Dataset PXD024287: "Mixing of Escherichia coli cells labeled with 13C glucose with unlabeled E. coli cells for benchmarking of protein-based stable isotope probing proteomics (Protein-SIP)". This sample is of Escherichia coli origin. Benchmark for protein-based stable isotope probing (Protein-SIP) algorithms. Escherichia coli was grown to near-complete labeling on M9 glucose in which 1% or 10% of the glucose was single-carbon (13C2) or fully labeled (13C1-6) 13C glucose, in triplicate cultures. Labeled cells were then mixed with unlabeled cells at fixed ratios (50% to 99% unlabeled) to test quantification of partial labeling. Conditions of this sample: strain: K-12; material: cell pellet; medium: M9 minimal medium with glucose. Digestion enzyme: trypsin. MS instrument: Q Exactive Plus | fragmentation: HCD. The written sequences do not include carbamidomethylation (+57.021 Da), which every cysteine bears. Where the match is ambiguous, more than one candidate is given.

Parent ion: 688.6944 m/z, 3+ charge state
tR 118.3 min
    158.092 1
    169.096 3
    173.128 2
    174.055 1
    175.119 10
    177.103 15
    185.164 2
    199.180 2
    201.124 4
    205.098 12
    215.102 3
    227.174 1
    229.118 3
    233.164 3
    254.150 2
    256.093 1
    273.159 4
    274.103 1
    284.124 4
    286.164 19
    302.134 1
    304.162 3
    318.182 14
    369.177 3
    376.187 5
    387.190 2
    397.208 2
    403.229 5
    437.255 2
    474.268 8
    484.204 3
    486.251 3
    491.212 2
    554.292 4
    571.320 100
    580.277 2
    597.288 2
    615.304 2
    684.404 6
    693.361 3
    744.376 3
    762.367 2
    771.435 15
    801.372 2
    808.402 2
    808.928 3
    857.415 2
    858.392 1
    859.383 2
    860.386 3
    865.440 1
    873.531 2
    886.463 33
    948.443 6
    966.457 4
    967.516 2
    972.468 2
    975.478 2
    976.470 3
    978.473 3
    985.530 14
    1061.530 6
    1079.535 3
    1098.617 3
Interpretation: GFLFDLDGTLVDSLPAVER [99%]
Theoretical neutral mass: 2063.0575 Da
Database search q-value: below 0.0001
Order taken from the database: G1-F2, F4-D5, D7-T9
Peaks accounted for:
- y1-NH3, 158.092
- internal PA, 169.096
- internal SL-CO, 173.128
- y1, 175.119
- a2, 177.103
- internal SL, 201.124
- b2, 205.098
- internal VD, 215.102
- internal DL, 229.118
- internal DGT-H2O, 256.093
- internal DGT, 274.103
- internal VDS-H2O, 284.124
- y5^2, 286.164
- internal VDS, 302.134
- y2, 304.162
- b3, 318.182
- internal LFD, 376.187
- internal LDGT, 387.190
- internal PAVE, 397.208
- y3, 403.229
- y4, 474.268
- internal FDLD, 491.212
- y5-NH3, 554.292
- y5, 571.320
- b5, 580.277
- y6, 684.404
- b6, 693.361
- y7, 771.435
- y16-NH3^2, 865.440
- y8, 886.463
- b9-H2O, 948.443
- b9, 966.457
- y9-H2O, 967.516
- y9, 985.530
- b10-H2O, 1061.530
- b10, 1079.535
- y10, 1098.617